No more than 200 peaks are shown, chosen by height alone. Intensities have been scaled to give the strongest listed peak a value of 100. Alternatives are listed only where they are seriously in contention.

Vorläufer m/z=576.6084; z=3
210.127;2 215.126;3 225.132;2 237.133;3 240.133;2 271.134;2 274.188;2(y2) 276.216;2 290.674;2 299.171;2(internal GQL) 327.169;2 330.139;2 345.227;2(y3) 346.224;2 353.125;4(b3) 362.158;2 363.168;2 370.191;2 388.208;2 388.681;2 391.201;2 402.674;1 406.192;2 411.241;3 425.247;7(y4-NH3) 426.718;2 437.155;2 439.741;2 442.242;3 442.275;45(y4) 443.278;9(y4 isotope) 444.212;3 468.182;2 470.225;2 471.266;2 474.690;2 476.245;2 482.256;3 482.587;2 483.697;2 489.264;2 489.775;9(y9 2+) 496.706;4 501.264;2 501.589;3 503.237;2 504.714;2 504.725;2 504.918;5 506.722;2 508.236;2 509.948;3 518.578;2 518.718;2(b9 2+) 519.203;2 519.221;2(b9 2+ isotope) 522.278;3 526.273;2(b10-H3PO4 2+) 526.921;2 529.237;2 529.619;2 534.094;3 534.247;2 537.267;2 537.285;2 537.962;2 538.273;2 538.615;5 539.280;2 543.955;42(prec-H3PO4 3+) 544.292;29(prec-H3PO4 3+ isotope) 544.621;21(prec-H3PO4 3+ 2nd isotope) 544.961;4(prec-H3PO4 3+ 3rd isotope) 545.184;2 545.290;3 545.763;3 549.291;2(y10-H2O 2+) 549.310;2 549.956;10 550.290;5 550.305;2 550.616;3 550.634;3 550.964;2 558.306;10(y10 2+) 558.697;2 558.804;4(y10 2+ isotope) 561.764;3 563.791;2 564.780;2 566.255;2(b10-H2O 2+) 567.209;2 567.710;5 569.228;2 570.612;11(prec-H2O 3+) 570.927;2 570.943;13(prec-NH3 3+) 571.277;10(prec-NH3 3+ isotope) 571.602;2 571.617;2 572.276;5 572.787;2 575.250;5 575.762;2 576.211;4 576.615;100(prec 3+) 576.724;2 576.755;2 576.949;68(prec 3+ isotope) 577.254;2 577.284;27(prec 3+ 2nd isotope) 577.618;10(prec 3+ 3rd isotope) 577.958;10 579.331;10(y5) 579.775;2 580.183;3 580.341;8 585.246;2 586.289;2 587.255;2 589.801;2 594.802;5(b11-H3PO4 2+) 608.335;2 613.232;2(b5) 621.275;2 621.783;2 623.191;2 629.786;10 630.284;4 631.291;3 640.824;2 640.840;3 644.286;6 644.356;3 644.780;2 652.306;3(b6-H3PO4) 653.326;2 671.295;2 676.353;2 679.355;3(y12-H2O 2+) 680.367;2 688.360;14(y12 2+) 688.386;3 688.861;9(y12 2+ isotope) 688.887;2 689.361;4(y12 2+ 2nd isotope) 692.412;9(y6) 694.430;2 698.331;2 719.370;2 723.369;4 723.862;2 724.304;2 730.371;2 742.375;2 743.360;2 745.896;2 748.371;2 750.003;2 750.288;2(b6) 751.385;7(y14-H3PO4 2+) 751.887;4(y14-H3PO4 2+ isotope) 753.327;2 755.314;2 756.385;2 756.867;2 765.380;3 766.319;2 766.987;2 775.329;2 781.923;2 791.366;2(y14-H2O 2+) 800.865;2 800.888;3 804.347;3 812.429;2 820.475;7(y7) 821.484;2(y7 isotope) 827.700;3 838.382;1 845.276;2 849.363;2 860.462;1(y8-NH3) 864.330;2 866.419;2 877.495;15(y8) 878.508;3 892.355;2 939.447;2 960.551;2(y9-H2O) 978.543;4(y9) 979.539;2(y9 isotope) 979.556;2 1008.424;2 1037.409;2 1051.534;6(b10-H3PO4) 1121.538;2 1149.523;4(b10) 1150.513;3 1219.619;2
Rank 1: KGS[+79.9663]PYHTGQLHPAVR (confidence 99%)
Mods: phosphorylation on S3 | Molecular formula: C73H115N24O23P | Precursor error: -15.7 ppm | Intensity explained: 59% | Bond coverage: 10 of 14 | Source protein: Receptor-type tyrosine-protein phosphatase U (PTPRU, Q92729) | Observed mass: 1726.803 Da

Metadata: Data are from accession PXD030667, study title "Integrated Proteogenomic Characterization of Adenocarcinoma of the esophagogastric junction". Species of origin: Homo sapiens. Cleaved with trypsin. Data were collected on autoflex.